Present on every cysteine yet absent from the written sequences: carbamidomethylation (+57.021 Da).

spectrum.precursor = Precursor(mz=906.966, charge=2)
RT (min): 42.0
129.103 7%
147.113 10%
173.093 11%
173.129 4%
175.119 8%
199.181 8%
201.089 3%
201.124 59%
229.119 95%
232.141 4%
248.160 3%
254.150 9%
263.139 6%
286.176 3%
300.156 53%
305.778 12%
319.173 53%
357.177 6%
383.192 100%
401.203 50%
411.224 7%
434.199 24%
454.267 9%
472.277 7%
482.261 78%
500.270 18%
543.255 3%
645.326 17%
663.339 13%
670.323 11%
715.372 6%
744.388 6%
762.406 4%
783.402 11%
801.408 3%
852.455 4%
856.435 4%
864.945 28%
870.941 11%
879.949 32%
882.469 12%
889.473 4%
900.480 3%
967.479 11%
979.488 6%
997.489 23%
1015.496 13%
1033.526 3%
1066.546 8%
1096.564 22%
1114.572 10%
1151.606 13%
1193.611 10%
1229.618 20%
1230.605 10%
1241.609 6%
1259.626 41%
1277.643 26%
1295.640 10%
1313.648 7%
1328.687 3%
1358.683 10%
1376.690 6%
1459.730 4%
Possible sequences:
1. DLATVYVDVLK[+162.0528]DSGR	good
Formula: C78H129N19O30
Intensity explained: 58%
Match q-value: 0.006
Measured neutral mass: 1811.917 Da
Order taken from the database: D1-L2, D8-K11
Peak assignments:
129.103 7% <?>
147.113 10% <?>
173.093 11% <int AT>
173.129 4% <?>
175.119 8% <y1+>
199.181 8% <?>
201.089 3% <?>
201.124 59% <a2+>
229.119 95% <b2+>
232.141 4% <y2+>
248.160 3% <?>
254.150 9% <?>
263.139 6% <int VY>
286.176 3% <int LAT>
300.156 53% <b3+>
305.778 12% <?>
319.173 53% <y3+>
357.177 6% <?>
383.192 100% <b4-H2O+>
401.203 50% <b4+>
411.224 7% <?>
434.199 24% <y4+>
454.267 9% <?>
472.277 7% <a5+>
482.261 78% <b5-H2O+>
500.270 18% <b5+>
543.255 3% <?>
645.326 17% <b6-H2O+>
663.339 13% <b6+>
670.323 11% <?>
715.372 6% <?>
744.388 6% <b7-H2O+>
762.406 4% <b7+>
783.402 11% <?>
801.408 3% <?>
852.455 4% <?>
856.435 4% <?>
864.945 28% <?>
870.941 11% <?>
879.949 32% <?>
882.469 12% <?>
889.473 4% <?>
900.480 3% <?>
967.479 11% <?>
979.488 6% <?>
997.489 23% <?>
1015.496 13% <?>
1033.526 3% <y8-H2O+>
1066.546 8% <?>
1096.564 22% <?>
1114.572 10% <?>
1151.606 13% <?>
1193.611 10% <?>
1229.618 20% <?>
1230.605 10% <?>
1241.609 6% <?>
1259.626 41% <?>
1277.643 26% <?>
1295.640 10% <y10-H2O+>
1313.648 7% <y10+>
1328.687 3% <?>
1358.683 10% <?>
1376.690 6% <?>
1459.730 4% <?>

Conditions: organism=Homo sapiens. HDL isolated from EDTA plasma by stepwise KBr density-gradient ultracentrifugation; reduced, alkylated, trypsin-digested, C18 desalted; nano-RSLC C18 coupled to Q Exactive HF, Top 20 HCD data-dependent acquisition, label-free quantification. Sample details: material: HDL from plasma; clinical group: healthy control (potential kidney donor). The proteins underwent trypsin digestion.